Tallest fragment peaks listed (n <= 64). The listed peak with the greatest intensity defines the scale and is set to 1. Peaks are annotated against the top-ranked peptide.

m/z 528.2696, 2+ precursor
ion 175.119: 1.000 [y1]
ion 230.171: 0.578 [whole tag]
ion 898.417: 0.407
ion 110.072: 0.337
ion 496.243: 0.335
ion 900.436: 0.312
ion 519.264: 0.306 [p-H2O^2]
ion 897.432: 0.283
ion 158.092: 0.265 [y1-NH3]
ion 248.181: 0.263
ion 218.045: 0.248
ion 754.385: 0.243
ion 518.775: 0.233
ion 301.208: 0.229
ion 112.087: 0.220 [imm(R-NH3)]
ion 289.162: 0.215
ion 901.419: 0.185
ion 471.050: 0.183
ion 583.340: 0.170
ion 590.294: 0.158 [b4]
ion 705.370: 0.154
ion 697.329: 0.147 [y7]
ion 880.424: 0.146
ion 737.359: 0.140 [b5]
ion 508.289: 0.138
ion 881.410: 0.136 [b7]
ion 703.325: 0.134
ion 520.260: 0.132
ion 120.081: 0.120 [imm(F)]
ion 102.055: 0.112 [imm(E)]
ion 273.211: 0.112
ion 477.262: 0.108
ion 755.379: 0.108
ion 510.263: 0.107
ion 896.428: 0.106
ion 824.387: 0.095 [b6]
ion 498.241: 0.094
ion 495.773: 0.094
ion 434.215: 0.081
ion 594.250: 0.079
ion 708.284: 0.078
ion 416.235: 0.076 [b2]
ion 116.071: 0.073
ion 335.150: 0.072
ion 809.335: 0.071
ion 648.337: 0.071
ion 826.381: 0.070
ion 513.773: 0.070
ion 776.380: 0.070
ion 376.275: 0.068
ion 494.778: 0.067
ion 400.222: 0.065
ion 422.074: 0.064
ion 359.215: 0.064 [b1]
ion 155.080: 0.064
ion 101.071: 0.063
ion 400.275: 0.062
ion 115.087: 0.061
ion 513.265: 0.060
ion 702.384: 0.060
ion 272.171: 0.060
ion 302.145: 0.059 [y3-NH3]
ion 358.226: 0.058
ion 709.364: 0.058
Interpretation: [TMT6plex]-EGSSFSGR
Est. probability: 98%
Alternative assignments: none in contention
Mods: a TMT 6/10/11-plex tag on the N-terminus; Chemical formula: C41[13C]4H71N12[15N]O16; Calculated mass: 1054.5246 Da; Error: +0.0 ppm; Explained intensity: 34%; Bonds covered: 6 of 7

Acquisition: The specimen is from Rattus norvegicus. Conditions of this sample: material: adenohypophysis; multiplexed conditions: negative control and GnRH (gonadorelin) treated. The enzyme used for digestion was trypsin. Run on Q Exactive HF, fragmented with HCD.